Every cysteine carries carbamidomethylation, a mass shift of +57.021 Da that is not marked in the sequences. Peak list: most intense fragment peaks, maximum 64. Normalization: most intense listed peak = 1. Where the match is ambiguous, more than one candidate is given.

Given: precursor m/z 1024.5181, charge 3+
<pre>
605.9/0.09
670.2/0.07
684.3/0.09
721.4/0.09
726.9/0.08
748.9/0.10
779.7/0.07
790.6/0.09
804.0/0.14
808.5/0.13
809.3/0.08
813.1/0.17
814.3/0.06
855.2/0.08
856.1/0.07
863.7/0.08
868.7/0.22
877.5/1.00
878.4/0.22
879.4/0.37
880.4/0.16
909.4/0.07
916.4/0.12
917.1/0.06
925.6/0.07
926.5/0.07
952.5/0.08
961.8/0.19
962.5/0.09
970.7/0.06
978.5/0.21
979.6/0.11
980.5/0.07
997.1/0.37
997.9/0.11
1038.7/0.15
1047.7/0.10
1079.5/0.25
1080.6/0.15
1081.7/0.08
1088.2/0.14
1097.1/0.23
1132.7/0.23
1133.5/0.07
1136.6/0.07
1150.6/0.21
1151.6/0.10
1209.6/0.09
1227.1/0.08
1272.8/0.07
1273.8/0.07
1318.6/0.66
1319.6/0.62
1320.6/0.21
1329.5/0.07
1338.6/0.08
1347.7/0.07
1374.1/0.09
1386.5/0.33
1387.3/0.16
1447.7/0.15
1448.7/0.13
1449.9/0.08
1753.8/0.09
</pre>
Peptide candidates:
* HYNIRPTAGAQEGTQEPAATVASTLQFGR (99%)
Modified residues: none
Elemental formula: C132H207N41O44
Theoretical neutral mass: 3070.5221 Da
Precursor error: +3.4 ppm
Cleavages seen: 14 of 28
Taxon: Homo sapiens
Measured neutral mass: 3070.532 Da
Identified fragments: 721.4 [y6], 808.5 [y7], 879.4 [y8], 978.5 [y9], 1079.5 [y10], 1150.6 [y11], 1318.6 [y13], 1447.7 [y14], 1272.8 [y25^2], 1386.5 [y27^2], 684.3 [b5], 1209.6 [b11], 1338.6 [b12], 670.2 [b12^2], 748.9 [b14^2], 813.1 [b15^2], 1753.8 [b16], 877.5 [b16^2], 961.8 [b18^2], 997.1 [b19^2], 1047.7 [b20^2], 1097.1 [b21^2], 1132.7 [b22^2], 804.0 [b15-H2O^2], 952.5 [b18-H2O^2], 1088.2 [b21-H2O^2], 809.3 [y7+i], 880.4 [y8+i], 979.6 [y9+i], 1080.6 [y10+i], 1151.6 [y11+i], 1319.6 [y13+i], 1448.7 [y14+i]

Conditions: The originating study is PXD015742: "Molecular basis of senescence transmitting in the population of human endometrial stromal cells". The biological material was derived from Homo sapiens. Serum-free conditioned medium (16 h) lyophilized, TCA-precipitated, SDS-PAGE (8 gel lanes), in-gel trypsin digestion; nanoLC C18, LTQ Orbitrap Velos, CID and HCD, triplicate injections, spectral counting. enzyme=trypsin. Spectra from LTQ Orbitrap Velos. Fragment m/z values are accurate only to about 0.5.